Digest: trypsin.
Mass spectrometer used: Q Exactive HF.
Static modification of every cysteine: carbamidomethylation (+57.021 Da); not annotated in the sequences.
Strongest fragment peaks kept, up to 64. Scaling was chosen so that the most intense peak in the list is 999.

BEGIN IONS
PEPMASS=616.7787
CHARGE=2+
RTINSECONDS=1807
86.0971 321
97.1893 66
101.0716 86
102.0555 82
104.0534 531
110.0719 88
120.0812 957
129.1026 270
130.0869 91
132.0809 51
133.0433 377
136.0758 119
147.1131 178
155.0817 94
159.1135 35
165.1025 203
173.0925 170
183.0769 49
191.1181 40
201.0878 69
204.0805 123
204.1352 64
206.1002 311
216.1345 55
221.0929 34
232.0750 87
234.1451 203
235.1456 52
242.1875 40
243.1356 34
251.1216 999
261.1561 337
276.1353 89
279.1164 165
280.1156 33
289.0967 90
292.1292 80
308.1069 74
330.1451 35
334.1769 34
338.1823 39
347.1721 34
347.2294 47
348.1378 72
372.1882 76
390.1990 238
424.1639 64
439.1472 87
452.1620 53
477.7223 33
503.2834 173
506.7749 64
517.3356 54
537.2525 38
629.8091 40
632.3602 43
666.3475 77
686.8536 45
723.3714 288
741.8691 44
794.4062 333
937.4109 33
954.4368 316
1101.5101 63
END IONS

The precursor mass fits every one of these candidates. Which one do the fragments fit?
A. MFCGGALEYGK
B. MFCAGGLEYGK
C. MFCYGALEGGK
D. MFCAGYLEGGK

Select D (MFCAGYLEGGK). Matched b and y ions by option: 8 for A, 10 for B, 11 for C and 13 for D.

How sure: high
Fragment ions: 251.1216 -> a2, 120.0812 -> imm. F, 104.0534 -> imm. M, 133.0433 -> imm. C(cam), 261.1561 -> y3, 794.4062 -> y8, 86.0971 -> imm. L/I, 954.4368 -> y9, 723.3714 -> y7, 129.1026 -> y1-H2O, 390.1990 -> y4, 147.1131 -> y1, 503.2834 -> y5, 279.1164 -> b2, 204.0805 -> internal CA-CO, 136.0758 -> imm. Y, 130.0869 -> y1-NH3, 289.0967 -> internal CAG, 439.1472 -> b3, 232.0750 -> internal CA, 102.0555 -> imm. E, 292.1292 -> internal AGY, 666.3475 -> y6, 372.1882 -> y4-H2O, 308.1069 -> internal FC, 204.1352 -> y2, 1101.5101 -> y10, 452.1620 -> internal CAGY, 334.1769 -> internal GYL, 243.1356 -> internal LE, 221.0929 -> internal GY, 937.4109 -> y9-NH3, 477.7223 -> y9^2+